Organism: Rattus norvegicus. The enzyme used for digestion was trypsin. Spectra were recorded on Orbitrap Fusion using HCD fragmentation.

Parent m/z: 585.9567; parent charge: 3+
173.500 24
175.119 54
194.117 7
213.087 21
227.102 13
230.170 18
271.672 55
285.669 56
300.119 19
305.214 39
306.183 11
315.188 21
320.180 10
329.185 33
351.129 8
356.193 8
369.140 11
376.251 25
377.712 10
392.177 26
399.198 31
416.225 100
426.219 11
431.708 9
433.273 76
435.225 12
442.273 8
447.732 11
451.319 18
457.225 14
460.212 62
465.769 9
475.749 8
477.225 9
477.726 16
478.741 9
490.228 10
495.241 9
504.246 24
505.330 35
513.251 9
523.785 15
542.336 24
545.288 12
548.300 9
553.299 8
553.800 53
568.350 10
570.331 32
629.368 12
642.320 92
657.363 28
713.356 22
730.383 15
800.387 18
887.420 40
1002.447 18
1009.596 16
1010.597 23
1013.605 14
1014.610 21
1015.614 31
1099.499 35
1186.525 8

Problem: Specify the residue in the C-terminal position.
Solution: Arginine, R.

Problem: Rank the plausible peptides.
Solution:
1. [TMTpro]-AGHSPDSSAPEPGSR - 99%

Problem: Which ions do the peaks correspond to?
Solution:
y1: 175.119
int(PD): 213.087
int(PE): 227.102
b3++: 285.669
int(SPD): 300.119
whole tag: 305.214
b4-H2O++: 320.180
b4++: 329.185
b1: 376.251
b5++: 377.712
y4-NH3: 399.198
y4: 416.225
b6-H2O++: 426.219
b2: 433.273
b6++: 435.225
b7++: 478.741
b8-H2O++: 513.251
a3: 542.336
b3: 570.331
a4: 629.368
y6: 642.320
b4: 657.363
y7: 713.356
y8: 800.387
y9: 887.420
y10: 1002.447
y11: 1099.499
y12: 1186.525

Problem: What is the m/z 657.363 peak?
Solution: m/z 657.363 = b4; the first 4 residues (AGHS), charge 1+.